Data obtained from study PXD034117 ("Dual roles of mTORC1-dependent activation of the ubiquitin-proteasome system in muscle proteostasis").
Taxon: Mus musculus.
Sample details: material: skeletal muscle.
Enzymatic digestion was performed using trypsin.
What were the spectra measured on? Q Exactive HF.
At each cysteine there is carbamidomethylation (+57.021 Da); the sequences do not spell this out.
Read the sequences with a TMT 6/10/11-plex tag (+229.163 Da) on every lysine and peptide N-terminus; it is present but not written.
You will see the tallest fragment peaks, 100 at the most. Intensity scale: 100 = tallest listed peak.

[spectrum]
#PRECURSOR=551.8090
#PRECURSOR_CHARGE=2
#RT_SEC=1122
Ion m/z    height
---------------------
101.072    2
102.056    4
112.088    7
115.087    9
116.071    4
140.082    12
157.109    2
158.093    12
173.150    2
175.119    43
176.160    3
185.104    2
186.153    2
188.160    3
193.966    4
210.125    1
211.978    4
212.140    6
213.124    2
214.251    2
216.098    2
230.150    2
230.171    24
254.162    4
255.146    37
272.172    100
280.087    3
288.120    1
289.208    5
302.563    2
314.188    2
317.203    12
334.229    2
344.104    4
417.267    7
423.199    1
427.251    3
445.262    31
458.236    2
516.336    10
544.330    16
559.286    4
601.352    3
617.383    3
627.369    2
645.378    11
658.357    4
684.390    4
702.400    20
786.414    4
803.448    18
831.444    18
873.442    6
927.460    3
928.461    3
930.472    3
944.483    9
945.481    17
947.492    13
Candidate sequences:
1. SQVTGEPR, probability 0.99
Chemical formula: C43[13C]4H80N13[15N]O16; Explained intensity: 76%; Bonds covered: 7 of 7; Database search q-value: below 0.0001; From protein: Junctional sarcoplasmic reticulum protein 1 (Jsrp1, Q3MI48); Location: 271-278; Protein's organism: Mus musculus
Assigned peaks: 101.072 [imm Q]; 102.056 [imm E]; 112.088 [imm R-NH3]; 157.109 [y1-H2O]; 158.093 [y1-NH3]; 175.119 [y1]; 230.171 [intact tag]; 254.162 [y2-H2O]; 255.146 [y2-NH3]; 272.172 [y2]; 288.120 [internal-TGE]; 289.208 [a1]; 317.203 [b1]; 417.267 [a2]; 427.251 [b2-H2O]; 445.262 [b2]; 458.236 [y4]; 516.336 [a3]; 544.330 [b3]; 559.286 [y5]; 617.383 [a4]; 627.369 [b4-H2O]; 645.378 [b4]; 658.357 [y6]; 684.390 [b5-H2O]; 702.400 [b5]; 786.414 [y7]; 803.448 [a6]; 831.444 [b6]